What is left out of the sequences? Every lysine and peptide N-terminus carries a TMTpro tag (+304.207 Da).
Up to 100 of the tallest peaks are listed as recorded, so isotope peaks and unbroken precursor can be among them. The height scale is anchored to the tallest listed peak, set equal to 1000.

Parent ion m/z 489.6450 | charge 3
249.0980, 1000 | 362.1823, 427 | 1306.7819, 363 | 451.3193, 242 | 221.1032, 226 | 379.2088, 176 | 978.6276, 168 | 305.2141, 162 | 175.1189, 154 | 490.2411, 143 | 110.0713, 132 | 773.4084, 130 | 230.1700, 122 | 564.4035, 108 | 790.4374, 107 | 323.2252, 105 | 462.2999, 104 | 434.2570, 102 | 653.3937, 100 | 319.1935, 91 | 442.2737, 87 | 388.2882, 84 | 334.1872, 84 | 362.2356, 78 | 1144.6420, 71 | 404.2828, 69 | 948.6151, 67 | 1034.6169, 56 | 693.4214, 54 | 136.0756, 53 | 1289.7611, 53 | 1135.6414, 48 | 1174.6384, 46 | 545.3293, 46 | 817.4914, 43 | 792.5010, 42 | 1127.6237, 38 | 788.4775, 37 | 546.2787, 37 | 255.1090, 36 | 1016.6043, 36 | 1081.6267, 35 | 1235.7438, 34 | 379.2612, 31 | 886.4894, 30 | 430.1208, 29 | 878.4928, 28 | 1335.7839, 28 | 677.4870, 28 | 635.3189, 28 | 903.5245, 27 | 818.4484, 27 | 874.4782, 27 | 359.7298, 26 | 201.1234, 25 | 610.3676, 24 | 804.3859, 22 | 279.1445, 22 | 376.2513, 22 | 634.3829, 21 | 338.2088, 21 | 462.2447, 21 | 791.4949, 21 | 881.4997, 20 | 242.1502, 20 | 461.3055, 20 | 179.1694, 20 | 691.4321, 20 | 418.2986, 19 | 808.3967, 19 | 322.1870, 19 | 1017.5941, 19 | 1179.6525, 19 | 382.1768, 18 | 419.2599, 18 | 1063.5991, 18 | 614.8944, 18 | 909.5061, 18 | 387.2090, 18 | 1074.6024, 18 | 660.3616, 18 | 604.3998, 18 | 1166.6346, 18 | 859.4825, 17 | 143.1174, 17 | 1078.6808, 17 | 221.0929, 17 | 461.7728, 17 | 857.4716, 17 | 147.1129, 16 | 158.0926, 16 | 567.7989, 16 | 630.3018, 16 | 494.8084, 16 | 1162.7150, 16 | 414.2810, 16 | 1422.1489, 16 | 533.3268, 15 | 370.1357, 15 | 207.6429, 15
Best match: VDRDILK
Confidence in the match: 0.90
Alternatives: nothing close
Modifications: only the fixed ones | Molecular formula: C53[13C]14H117N13[15N]4O18 | Explained intensity: 16% | Cleavages seen: 6 of 6 | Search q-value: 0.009 | Source protein: Lamina-associated polypeptide 2, isoforms beta/delta/epsilon/gamma (Tmpo, Q61029) | Organism: Mus musculus | Precursor neutral mass: 1465.913 Da | Residues whose order the peaks leave open: none
Annotation: 451.3193 -> y1, 564.4035 -> y2, 677.4870 -> y3, 948.6151 -> y5, 404.2828 -> b1, 338.2088 -> b3++, 790.4374 -> b4, 903.5245 -> b5, 1016.6043 -> b6, 773.4084 -> b4-NH3, 387.2090 -> b4-NH3++, 886.4894 -> b5-NH3, 305.2141 -> cleaved tag

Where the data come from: The sample comes from Mus musculus. The sample: strain: C57BL/6J; genotype: wild type; mixed in run: ages 6, 15, 24 and 30 months. The digest was prepared with trypsin. Spectrometer: Orbitrap Fusion Lumos.